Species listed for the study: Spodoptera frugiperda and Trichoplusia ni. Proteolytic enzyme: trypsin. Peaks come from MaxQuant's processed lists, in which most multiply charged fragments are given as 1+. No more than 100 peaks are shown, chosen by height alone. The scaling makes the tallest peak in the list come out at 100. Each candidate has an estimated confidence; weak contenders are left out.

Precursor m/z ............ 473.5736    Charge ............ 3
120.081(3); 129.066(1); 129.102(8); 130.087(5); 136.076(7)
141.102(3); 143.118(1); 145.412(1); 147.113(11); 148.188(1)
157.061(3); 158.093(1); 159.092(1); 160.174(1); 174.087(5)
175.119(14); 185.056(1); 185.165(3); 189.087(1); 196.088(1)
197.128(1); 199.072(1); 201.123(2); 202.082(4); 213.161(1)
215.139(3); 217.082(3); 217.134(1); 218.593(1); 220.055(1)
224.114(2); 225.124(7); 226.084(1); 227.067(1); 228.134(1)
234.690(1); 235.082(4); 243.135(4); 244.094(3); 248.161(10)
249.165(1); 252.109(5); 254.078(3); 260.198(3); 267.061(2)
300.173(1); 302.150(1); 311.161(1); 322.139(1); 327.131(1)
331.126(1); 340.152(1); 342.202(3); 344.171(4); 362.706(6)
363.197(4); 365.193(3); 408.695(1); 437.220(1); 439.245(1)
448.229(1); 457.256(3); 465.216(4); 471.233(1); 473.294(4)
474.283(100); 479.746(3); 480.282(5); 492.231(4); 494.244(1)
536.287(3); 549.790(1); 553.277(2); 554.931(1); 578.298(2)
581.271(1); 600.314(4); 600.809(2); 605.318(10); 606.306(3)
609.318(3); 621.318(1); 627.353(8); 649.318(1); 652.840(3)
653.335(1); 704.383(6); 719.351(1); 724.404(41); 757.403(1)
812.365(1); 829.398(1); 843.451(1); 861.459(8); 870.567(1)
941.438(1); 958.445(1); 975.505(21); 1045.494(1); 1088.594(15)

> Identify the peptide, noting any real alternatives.
NSEINHPFGYLK
Probability: 99%

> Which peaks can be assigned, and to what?
147.113 = y1, 260.198 = y2, 480.282 = y4, 627.353 = y5, 724.404 = y6, 362.706 = y6²⁺, 861.459 = y7, 975.505 = y8, 1088.594 = y9, 609.318 = y10²⁺, 652.840 = y11²⁺, 202.082 = b2, 331.126 = b3, 129.102 = y1-H2O, 130.087 = y1-NH3, 479.746 = y8-NH3²⁺, 536.287 = y9-NH3²⁺, 600.314 = y10-H2O²⁺, 185.056 = b2-NH3, 174.087 = a2, 189.087 = int(SE-CO), 199.072 = int(SE-H2O), 215.139 = int(EI-CO), 217.082 = int(SE), 224.114 = int(NH-CO), 225.124 = int(EI-H2O), 228.134 = int(IN), 243.135 = int(EI), 252.109 = int(NH), 302.150 = int(PFG), 365.193 = int(INH), 465.216 = int(PFGY), 578.298 = int(PFGYL), 120.081 = immonium F, 136.076 = immonium Y, 653.335 = y11²⁺ 13C